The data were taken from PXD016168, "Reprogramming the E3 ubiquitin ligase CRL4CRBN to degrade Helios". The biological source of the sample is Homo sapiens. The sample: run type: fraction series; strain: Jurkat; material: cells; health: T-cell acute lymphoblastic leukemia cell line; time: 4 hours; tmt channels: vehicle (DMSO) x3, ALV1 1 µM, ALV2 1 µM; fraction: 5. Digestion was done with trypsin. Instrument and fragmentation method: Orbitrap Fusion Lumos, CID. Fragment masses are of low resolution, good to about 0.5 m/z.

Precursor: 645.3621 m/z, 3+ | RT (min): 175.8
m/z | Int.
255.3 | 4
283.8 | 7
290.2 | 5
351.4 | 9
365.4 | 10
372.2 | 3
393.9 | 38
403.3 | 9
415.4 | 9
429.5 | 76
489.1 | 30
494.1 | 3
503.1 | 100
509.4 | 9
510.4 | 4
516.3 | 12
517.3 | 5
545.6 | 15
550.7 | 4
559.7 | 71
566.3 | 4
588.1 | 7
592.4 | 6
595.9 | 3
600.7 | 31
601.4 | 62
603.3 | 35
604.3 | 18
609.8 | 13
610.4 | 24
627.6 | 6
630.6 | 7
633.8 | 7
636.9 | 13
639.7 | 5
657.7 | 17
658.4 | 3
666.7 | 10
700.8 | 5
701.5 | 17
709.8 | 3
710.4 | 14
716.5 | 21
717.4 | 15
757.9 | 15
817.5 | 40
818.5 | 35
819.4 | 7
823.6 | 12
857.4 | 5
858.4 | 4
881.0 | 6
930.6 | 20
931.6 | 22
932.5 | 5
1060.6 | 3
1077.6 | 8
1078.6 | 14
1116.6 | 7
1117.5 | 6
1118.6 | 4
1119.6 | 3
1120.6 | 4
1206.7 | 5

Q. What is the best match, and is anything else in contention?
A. [+229.1629]-AAHGYGAFLTLSILDR
Assignment confidence: very high, 99%

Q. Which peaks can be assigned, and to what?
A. 255.3 (b3(2+)); 283.8 (b4(2+)); 290.2 (y2); 365.4 (b5(2+)); 372.2 (b2); 393.9 (b6(2+)); 403.3 (y3); 429.5 (b7(2+)); 503.1 (b8(2+)); 509.4 (b3); 510.4 (b3 13C); 516.3 (y4); 517.3 (y4 13C); 545.6 (y15(3+)); 559.7 (b9(2+)); 566.3 (b4); 600.7 (b10-H2O(2+)); 603.3 (y5); 609.8 (b10(2+)); 657.7 (b11-H2O(2+)); 666.7 (b11(2+)); 710.4 (b12(2+)); 716.5 (y6); 817.5 (y7); 857.4 (b7); 930.6 (y8); 1060.6 (y9-NH3); 1077.6 (y9)